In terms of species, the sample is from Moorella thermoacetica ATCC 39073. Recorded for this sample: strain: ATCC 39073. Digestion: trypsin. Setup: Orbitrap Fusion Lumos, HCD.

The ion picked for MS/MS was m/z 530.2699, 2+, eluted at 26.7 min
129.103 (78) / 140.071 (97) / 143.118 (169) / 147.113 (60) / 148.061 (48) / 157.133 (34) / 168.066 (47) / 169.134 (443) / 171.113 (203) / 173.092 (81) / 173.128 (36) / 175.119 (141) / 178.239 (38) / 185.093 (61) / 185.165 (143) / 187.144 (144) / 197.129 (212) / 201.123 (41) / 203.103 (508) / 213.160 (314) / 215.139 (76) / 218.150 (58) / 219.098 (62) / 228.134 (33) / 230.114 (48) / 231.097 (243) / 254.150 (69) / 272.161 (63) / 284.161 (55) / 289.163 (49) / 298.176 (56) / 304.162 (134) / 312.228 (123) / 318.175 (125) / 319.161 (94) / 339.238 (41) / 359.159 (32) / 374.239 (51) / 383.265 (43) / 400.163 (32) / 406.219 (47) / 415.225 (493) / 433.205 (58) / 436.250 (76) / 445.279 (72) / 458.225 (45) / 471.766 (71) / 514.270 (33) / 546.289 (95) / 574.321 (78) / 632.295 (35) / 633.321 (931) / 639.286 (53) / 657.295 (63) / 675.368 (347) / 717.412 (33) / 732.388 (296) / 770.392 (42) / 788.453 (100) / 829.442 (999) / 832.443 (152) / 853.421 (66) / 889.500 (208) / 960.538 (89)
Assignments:
175.119	y1 +R
304.162	y2 +E
433.205	y3 +E
546.289	y4 +L
633.321	y5 +S
732.388	y6 +V
829.442	y7 +P
415.225	y7++
231.097	b2 +TE
406.219	y7-H2O++
203.103	a2
169.134	internal PV-CO
173.128	internal SL-CO
197.129	internal PV
201.123	internal SL
284.161	internal PVS
Ranking:
* TEPVSLEER [very high, 99%]
Elemental formula: C44H74N12O18; Calculated mass: 1058.5244 Da; Share of listed intensity explained: 53%; Backbone bonds with an ion: 7 of 8; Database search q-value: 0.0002
Likely co-fragmented peptide: VATLTEAGVAK (2+), giving y1 147.113, b2 171.113, y2 218.150, b3 272.161, y4 374.239, y5 445.279, y6 574.321, y7 675.368, y8 788.453, y9 889.500, y10 960.538